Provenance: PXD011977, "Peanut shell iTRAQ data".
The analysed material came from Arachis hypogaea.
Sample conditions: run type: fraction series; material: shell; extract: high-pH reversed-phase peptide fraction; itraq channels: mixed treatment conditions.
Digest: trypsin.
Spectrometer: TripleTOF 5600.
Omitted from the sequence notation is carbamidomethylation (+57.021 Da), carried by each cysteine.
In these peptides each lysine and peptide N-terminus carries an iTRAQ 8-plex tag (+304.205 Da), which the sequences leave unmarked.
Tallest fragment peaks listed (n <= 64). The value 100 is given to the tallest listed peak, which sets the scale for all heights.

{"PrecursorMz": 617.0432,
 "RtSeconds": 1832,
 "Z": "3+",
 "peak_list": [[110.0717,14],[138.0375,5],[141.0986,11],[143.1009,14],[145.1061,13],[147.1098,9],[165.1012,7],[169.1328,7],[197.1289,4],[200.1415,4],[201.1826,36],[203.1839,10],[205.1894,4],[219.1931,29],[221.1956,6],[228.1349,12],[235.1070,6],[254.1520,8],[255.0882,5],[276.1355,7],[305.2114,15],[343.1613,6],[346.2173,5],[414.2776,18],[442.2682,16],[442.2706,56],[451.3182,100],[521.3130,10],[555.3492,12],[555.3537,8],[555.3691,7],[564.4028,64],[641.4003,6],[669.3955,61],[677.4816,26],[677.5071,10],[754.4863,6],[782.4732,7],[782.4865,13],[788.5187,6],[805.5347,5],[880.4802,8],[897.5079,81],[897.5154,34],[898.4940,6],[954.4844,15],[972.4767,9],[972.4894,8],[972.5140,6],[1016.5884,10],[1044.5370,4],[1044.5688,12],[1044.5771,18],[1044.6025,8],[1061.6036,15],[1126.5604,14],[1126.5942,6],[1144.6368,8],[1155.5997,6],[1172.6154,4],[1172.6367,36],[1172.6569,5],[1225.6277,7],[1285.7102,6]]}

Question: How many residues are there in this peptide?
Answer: Length: 10 residues.

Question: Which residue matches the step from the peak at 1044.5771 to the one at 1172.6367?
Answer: gap=128.0596; residue=glutamine (Q); residue mass=128.0586

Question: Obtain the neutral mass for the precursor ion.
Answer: That works out to 1848.108 Da: (m/z − 1.00728) × 3.

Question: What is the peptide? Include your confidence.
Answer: HLNLDFQLIK (confidence 99%)

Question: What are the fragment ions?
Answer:
110.07  imm. H
228.13  int(LN)
276.14  int(FQ)
305.21  tag ion
343.16  int(NLD)
414.28  a1
442.27  b1
451.32  y1
555.35  b2
564.40  y2
641.40  a3
669.40  b3
677.48  y3
754.49  a4
782.49  b4
788.52  y4-17
805.53  y4
880.48  b5-17
897.51  b5
1044.58  b6
1144.64  a7
1155.60  b7-17
1172.64  b7
1285.71  b8

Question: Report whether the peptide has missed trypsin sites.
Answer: Count: 0.

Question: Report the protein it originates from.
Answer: Large ribosomal subunit protein uL6 alpha-beta domain-containing protein (Ahy_A07g032993, A0A444YAE6), residues 40 to 49 (shared; other genes: 3).

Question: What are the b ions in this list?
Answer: b1, b2, b3, b4, b5, b6, b7 and b8.

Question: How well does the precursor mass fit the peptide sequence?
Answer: Computed m/z 617.0434, giving -0.3 ppm error.